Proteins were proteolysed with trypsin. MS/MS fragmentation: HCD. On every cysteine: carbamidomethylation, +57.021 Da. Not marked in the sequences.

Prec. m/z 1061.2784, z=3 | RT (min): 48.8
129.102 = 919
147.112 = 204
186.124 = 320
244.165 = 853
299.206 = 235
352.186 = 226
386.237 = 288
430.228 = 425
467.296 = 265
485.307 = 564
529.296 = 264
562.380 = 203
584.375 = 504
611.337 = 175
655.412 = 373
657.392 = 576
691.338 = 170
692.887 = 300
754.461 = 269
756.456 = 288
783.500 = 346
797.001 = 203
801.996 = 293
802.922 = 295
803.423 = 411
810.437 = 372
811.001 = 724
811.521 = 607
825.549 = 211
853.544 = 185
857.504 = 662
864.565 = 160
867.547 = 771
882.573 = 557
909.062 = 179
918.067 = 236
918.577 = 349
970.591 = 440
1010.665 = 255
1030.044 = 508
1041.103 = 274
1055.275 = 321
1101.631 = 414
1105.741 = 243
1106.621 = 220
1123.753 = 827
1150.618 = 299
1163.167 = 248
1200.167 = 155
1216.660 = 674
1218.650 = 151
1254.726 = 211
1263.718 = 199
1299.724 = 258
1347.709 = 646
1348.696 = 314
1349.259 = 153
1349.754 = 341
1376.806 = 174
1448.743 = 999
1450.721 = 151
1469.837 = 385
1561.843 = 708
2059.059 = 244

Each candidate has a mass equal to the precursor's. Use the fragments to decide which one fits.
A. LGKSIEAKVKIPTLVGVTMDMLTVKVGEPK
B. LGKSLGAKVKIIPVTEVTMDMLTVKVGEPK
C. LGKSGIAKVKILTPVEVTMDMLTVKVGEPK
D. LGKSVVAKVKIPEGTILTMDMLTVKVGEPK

D, peptide LGKSVVAKVKIPEGTILTMDMLTVKVGEPK. Totals of matched b and y ions: 23 for A, 21 for B, 21 for C and 38 for D.

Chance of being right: 0.99
What each peak is:
- y1-18, 129.102
- y1, 147.112
- int GK, 186.124
- y2, 244.165
- b3, 299.206
- b4, 386.237
- y4, 430.228
- b5-18, 467.296
- b5, 485.307
- y5, 529.296
- b11^2+, 562.380
- b6, 584.375
- int PEGTIL, 611.337
- b7, 655.412
- y6, 657.392
- b15^2+, 754.461
- y7, 756.456
- b8, 783.500
- b16-18^2+, 801.996
- b16^2+, 811.001
- y8, 857.504
- b9-18, 864.565
- b17^2+, 867.547
- b9, 882.573
- b18-18^2+, 909.062
- b18^2+, 918.067
- b18^2+ isotope, 918.577
- y9, 970.591
- b10, 1010.665
- y19^2+, 1030.044
- b20^2+, 1041.103
- parent-18^3+, 1055.275
- y10, 1101.631
- b11-18, 1105.741
- b21^2+, 1106.621
- b11, 1123.753
- y21^2+, 1150.618
- b22^2+, 1163.167
- y22^2+, 1200.167
- y11, 1216.660
- y24^2+, 1299.724
- y12, 1347.709
- y25^2+, 1349.259
- y25^2+ isotope, 1349.754
- b26^2+, 1376.806
- y13, 1448.743
- b28^2+, 1469.837
- y14, 1561.843
- y19, 2059.059